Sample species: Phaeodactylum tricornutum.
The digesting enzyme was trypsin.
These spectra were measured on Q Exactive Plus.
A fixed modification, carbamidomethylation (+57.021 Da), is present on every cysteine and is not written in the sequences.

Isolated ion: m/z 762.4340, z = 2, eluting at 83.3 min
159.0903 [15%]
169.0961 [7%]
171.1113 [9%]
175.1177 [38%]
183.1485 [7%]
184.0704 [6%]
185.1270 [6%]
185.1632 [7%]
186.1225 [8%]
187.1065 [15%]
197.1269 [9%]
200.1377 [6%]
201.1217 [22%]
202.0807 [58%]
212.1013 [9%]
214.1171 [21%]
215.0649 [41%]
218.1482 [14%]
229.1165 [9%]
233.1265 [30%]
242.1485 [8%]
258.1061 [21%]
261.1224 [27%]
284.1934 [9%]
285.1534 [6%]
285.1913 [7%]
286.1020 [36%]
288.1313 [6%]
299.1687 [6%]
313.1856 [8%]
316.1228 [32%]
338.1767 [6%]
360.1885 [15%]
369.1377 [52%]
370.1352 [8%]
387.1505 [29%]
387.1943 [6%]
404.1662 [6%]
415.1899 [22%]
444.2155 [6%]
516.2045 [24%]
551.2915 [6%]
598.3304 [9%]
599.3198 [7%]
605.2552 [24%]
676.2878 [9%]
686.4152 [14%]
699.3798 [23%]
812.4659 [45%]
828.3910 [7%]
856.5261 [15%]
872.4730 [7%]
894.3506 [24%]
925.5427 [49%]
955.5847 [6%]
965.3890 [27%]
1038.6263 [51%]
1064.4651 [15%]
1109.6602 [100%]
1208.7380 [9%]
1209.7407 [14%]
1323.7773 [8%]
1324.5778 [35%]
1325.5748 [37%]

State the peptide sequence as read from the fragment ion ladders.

Since the precursor at m/z 762.4340 has charge 2+, its neutral mass is 1522.853 Da.

y-ion series, C-terminus onward, starting at 19.018 (water plus a proton):
y1 175.1177: +156.0999 = R
y2 338.1767: +163.0590 = Y
y4 598.3304: +260.1537 = a gap that may be F + L/I (this step gives no order)
y5 699.3798: +101.0494 = T
y6 812.4659: +113.0861 = L/I
y7 925.5427: +113.0768 = L/I
y8 1038.6263: +113.0836 = L/I
y9 1109.6602: +71.0339 = A
y10 1208.7380: +99.0778 = V
MH+ exceeds the last y ion by 315.12, corresponding to a gap that may be E + W (this step gives no order)

Start at 1.007 (a proton) and follow the b series from the N-terminus:
b2 202.0807: +201.0734 = a gap that may be N + S (this step gives no order)
b3 316.1228: +114.0421 = N
b4 415.1899: +99.0671 = V

Together the steps give <gap 201.0734>NVALLLT<gap 260.1537>YR, with each open stretch written as its mass. Any L could be I.

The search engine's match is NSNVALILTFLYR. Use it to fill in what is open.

201.0734 Da is NS, whose residues add up to 201.075.
260.1537 Da is FL, whose residues add up to 260.152.
Whole peptide: calculated 1522.851 Da, measured 1522.853.

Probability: 99%
Peak identities: y1 (175.1177), y2 (338.1767), y4 (598.3304), y5 (699.3798), y6 (812.4659), y7 (925.5427), y8 (1038.6263), y9 (1109.6602), y10 (1208.7380), b2 (202.0807), b3 (316.1228), b4 (415.1899), b2-18 (184.0704), a3 (288.1313), a4 (387.1943), int. VAL (284.1934), int. NVA (285.1534)